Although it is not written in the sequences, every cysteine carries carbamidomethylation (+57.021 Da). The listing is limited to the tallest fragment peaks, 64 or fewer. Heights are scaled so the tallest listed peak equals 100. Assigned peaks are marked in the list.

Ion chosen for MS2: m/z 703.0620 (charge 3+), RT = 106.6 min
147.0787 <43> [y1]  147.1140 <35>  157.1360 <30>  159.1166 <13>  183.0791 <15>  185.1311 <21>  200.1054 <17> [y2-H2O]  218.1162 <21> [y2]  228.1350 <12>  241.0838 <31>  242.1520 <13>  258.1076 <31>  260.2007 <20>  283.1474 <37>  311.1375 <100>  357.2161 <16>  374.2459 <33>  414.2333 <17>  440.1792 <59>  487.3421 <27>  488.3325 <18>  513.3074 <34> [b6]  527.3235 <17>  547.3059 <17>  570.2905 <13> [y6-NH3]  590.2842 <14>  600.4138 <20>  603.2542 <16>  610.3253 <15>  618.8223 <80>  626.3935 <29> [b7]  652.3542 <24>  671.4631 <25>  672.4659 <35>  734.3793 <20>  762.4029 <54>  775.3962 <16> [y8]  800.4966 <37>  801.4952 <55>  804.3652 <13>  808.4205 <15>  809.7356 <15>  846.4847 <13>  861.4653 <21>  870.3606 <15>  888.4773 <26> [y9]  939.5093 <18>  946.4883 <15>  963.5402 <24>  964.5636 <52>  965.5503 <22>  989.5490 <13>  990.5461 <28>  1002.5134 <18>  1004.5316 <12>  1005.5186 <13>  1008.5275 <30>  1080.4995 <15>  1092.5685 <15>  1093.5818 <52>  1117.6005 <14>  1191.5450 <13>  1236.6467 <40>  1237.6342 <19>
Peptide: VTGAALIPPPGGTSLTSLGQAAQ [90%]
Modifications: none
Formula: C92H155N25O31
Theoretical neutral mass: 2106.1321 Da
Matched intensity: 12%
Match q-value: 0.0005
Protein: NADH dehydrogenase [ubiquinone] 1 alpha subcomplex assembly factor 3 (NDUFAF3, Q9BU61)
Protein positions: 162-184
Taxon: Homo sapiens

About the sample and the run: Sample organism: Homo sapiens. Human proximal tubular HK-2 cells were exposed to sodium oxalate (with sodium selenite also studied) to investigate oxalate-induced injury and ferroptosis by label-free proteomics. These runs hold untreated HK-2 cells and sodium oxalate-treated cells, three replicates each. Sample details: strain: HK-2; material: cells. The digesting enzyme was trypsin. The spectra come from Q Exactive, and fragmentation was by HCD.